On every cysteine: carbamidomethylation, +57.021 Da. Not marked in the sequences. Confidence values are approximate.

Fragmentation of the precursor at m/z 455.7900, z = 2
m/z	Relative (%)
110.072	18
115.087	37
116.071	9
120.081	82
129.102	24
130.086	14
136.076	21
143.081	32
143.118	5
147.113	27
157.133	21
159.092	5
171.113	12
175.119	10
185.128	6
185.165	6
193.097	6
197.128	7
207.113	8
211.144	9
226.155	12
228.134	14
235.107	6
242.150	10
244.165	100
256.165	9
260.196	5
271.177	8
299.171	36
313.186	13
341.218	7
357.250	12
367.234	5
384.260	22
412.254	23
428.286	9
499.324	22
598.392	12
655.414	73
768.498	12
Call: LK(+42.01)QAALPK
Est. probability: 55%
Also possible: (+42.01)-LKQAALPK (45%)
Peak annotations, taking the likeliest candidate: 129.10 y1-H2O; 130.09 y1-NH3; 143.12 K(ac) immonium; 147.11 y1; 226.16 y2-H2O; 242.15 b4++; 244.17 y2; 256.17 internal-AAL; 357.25 y3; 384.26 a3; 412.25 b3; 428.29 y4; 499.32 y5

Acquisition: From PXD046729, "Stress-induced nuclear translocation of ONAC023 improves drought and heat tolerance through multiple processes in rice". Sample organism: Oryza sativa. The study asks how the rice NAC transcription factor ONAC023 is moved into the nucleus under drought and heat stress. Anti-FLAG immunoprecipitation followed by mass spectrometry was done on seedlings of a line overexpressing FLAG-tagged ONAC023 and on wild-type seedlings, after drought or heat stress, in two repeats, to find interacting proteins. Experimental condition: strain: Zhonghua 11 (japonica); material: seedlings; extract: anti-FLAG immunoprecipitation, in-gel trypsin digest. Recorded on LTQ Orbitrap Velos.